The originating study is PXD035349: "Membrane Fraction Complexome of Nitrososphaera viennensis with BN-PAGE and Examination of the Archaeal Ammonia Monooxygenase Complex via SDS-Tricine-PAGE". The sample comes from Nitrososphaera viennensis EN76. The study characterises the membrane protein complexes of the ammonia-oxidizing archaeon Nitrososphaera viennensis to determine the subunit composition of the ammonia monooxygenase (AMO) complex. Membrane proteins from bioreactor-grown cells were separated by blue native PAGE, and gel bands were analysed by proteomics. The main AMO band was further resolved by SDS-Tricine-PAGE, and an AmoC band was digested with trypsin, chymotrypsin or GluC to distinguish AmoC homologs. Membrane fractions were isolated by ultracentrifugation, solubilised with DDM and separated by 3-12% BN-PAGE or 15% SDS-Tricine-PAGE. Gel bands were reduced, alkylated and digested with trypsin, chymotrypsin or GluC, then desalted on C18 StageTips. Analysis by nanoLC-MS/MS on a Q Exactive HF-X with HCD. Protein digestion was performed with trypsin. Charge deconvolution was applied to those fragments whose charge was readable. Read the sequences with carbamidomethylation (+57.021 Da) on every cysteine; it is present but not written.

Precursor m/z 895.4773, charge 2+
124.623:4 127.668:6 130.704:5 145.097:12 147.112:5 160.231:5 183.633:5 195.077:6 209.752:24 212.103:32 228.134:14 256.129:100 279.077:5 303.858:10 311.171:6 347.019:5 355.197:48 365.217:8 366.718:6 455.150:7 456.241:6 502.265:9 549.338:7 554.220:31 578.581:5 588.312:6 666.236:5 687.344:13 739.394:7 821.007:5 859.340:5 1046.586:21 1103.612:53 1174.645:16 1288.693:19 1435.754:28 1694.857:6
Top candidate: (+26.02)-TQVFNAGPSAIEALFAK
P(correct): 85%
Runners-up: anything else, 15%
Modifications: an acetaldehyde adduct on the N-terminus; Precursor mass error: -0.6 ppm; Matched intensity: 62%; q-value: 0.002; Organism: Nitrososphaera viennensis; Measured neutral mass: 1788.940 Da
Peak assignments:
147.112 → y1
365.217 → y3
549.338 → y5
1046.586 → y10
1103.612 → y11
1174.645 → y12
1288.693 → y13
1435.754 → y14
256.129 → b2
355.197 → b3
502.265 → b4
687.344 → b6
228.134 → a2